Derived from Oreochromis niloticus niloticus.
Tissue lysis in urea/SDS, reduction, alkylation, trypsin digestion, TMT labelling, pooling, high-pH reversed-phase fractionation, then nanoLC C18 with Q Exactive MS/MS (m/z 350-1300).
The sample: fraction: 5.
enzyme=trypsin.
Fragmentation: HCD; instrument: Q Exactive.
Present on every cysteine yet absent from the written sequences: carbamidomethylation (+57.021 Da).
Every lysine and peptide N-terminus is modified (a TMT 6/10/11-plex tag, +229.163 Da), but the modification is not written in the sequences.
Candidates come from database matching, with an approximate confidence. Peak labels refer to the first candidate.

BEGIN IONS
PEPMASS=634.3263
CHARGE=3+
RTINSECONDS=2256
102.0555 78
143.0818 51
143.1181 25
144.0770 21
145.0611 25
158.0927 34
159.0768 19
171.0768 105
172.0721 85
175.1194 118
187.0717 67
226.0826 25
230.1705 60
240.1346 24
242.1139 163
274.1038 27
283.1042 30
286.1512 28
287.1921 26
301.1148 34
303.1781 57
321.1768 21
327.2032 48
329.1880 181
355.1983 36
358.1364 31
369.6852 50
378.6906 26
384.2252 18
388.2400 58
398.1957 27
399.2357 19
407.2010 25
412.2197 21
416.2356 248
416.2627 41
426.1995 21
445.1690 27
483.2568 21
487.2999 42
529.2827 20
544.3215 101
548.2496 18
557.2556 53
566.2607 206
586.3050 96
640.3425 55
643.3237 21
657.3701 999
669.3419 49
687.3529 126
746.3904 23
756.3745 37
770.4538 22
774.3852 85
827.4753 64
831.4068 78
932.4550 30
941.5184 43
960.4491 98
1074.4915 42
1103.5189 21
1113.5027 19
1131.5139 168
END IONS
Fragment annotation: 175.1194 -> y1 +R, 303.1781 -> y3 +GA, 416.2627 -> y4 +L, 487.2999 -> y5 +A, 544.3215 -> y6 +G, 657.3701 -> y7 +P[Oxidation], 329.1880 -> y7 2+, 770.4538 -> y8 +I, 827.4753 -> y9 +G, 941.5184 -> y10 +N, 287.1921 -> b1 +G, 416.2356 -> b2 +E, 529.2827 -> b3 +P[Oxidation], 586.3050 -> b4 +G, 687.3529 -> b5 +T, 774.3852 -> b6 +S, 831.4068 -> b7 +G, 960.4491 -> b8 +E, 1074.4915 -> b9 +N, 1131.5139 -> b10 +G, 158.0927 -> y1-NH3, 286.1512 -> y3-NH3, 399.2357 -> y4-NH3, 640.3425 -> y7-NH3, 669.3419 -> b5-H2O, 756.3745 -> b6-H2O, 1113.5027 -> b10-H2O, 388.2400 -> a2, 746.3904 -> a6, 932.4550 -> a8, 1103.5189 -> a10, 143.0818 -> int(P[Oxidation]G-CO), 144.0770 -> int(NG-CO), 145.0611 -> int(SG), 159.0768 -> int(GT), 171.0768 -> int(P[Oxidation]G), 172.0721 -> int(NG), 187.0717 -> int(GE), 242.1139 -> int(P[Oxidation]GA), 274.1038 -> int(SGE), 283.1042 -> int(GEN-H2O), 301.1148 -> int(GEN), 355.1983 -> int(IP[Oxidation]GA), 358.1364 -> int(GENG), 412.2197 -> int(P[Oxidation]GALG), 483.2568 -> int(P[Oxidation]GALGA), 102.0555 -> E immonium, 230.1705 -> tag ion
Candidate: GEP[Oxidation]GTSGENGIP[Oxidation]GALGAR - 90%
Mods: oxidation on P3 and oxidation on P12; Explained intensity: 86%; Bond coverage: 16 of 17